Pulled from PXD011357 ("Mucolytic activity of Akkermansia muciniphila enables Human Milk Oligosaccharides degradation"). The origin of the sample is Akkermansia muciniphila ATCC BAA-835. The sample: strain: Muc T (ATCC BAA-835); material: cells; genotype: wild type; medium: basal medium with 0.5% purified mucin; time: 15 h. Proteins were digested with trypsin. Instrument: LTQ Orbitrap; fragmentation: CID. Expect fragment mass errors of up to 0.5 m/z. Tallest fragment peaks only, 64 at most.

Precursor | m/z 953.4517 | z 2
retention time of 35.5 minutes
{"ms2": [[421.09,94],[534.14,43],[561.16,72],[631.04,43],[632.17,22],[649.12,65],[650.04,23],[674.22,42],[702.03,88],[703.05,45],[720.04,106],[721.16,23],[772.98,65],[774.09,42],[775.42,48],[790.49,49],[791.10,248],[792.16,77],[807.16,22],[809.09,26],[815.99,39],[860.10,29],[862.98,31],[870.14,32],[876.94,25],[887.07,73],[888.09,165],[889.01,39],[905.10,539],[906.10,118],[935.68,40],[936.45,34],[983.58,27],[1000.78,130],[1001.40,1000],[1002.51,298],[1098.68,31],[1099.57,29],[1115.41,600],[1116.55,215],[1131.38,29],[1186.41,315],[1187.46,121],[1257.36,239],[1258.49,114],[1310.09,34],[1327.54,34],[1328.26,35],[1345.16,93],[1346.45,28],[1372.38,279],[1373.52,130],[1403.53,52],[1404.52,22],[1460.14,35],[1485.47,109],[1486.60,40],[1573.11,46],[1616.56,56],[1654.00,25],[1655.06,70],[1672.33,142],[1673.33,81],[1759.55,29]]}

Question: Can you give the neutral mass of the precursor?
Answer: 1904.889 Da, the result of (m/z minus 1.00728) times 2.

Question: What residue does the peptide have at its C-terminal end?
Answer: Lysine, symbol K.

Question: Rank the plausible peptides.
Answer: {"C(cam)EMLDAANPETIDLVSK": "99%"}

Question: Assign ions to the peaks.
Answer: 421.09 [b3], 534.14 [b4], 561.16 [y5], 631.04 [b5-H2O], 632.17 [b5-H2O iso1], 649.12 [b5], 650.04 [b5 iso1], 674.22 [y6], 702.03 [b6-H2O], 703.05 [b6-H2O iso1], 720.04 [b6], 721.16 [b6 iso1], 772.98 [b7-H2O], 774.09 [b7-H2O iso1], 775.42 [y7], 791.10 [b7], 792.16 [b7 iso1], 887.07 [b8-H2O], 888.09 [b8-NH3], 889.01 [b8-NH3 iso1], 905.10 [b8], 906.10 [b8 iso1], 1001.40 [y9], 1002.51 [y9 iso1], 1115.41 [y10], 1116.55 [y10 iso1], 1131.38 [b10], 1186.41 [y11], 1187.46 [y11 iso1], 1257.36 [y12], 1258.49 [y12 iso1], 1327.54 [b12-H2O], 1328.26 [b12-NH3], 1345.16 [b12], 1372.38 [y13], 1373.52 [y13 iso1], 1485.47 [y14], 1486.60 [y14 iso1], 1616.56 [y15], 1672.33 [b15], 1673.33 [b15 iso1], 1759.55 [b16]